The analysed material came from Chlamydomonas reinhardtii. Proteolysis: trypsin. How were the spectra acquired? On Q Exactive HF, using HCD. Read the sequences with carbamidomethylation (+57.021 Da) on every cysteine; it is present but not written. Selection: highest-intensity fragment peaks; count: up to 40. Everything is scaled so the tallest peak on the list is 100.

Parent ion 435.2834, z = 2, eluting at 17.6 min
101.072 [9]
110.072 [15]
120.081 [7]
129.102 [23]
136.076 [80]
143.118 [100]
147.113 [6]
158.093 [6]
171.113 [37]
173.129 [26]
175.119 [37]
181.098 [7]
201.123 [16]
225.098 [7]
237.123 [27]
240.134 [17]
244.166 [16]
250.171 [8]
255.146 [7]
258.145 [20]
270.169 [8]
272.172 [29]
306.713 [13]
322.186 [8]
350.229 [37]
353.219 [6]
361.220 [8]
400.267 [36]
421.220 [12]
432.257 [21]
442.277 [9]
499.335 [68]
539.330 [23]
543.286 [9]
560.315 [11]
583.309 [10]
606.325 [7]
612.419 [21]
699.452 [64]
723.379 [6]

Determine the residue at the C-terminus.
Arginine, i.e. R.

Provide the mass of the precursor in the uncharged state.
868.552 Da [(m/z − 1.00728) × 2].

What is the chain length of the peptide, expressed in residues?
A total of 8 residues.

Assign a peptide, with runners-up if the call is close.
GLSLVKPR (99%)

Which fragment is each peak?
a2 143.118; y4 499.335; y6 699.452; y1 175.119; y6²⁺ 350.229; b2 171.113; y3 400.267; y2 272.172; int(LS-CO) 173.129; y5 612.419; b3 258.145; b3-H2O 240.134; int(LS) 201.123; y5²⁺ 306.713; y4²⁺ 250.171; y2-NH3 255.146; b4-H2O 353.219; y1-NH3 158.093

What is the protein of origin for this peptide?
Flagellar associated protein (FAP141, A0ABF7PHH0), residues 103 to 110; it is shared, with other genes numbering 1.

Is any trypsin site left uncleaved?
The peptide contains none.

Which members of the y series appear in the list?
y1, y2, y3, y4, y5 and y6.

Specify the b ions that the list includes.
b2 and b3.